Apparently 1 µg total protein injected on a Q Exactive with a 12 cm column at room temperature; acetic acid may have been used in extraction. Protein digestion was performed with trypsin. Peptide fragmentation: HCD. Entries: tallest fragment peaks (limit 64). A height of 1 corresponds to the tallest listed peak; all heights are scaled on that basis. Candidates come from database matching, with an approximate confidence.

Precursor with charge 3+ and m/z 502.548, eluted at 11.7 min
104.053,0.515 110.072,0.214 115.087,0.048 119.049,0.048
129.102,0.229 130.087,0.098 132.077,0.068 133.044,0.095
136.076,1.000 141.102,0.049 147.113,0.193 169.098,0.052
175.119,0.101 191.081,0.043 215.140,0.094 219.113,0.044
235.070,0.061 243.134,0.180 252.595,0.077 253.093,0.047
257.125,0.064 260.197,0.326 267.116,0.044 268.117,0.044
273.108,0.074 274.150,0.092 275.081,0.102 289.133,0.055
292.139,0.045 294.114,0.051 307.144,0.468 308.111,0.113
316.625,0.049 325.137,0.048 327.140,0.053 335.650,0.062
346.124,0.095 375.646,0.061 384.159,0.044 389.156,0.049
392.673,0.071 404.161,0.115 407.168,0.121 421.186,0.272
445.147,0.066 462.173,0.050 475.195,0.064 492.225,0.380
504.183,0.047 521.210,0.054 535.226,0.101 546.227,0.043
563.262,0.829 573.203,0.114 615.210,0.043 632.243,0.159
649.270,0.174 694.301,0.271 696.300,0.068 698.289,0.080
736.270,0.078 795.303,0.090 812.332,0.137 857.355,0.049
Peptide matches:
1. NPGHDQYMAANC(+57.02)K [confident, 99%]
Calculated monoisotopic mass: 1504.6187 Da; Matched intensity: 73%; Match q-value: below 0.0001
What each peak is: 104.053 (imm. M), 110.072 (imm. H), 129.102 (y1-H2O), 130.087 (y1-NH3), 133.044 (imm. C(cam)), 136.076 (imm. Y), 147.113 (y1), 252.595 (b5-NH3²⁺), 253.093 (internal-HD), 257.125 (internal-AAN), 275.081 (internal-NC(+57.02)), 289.133 (y2-H2O), 292.139 (internal-PGH), 307.144 (y2), 316.625 (b6-NH3²⁺), 325.137 (b6²⁺), 389.156 (b4-NH3), 404.161 (y3-NH3), 407.168 (internal-PGHD), 421.186 (y3), 475.195 (y4-NH3), 492.225 (y4), 504.183 (b5-NH3), 521.210 (b5), 535.226 (internal-PGHDQ), 563.262 (y5), 632.243 (b6-NH3), 649.270 (b6), 694.301 (y6), 696.300 (y12²⁺), 698.289 (internal-PGHDQY), 795.303 (b7-NH3), 812.332 (b7)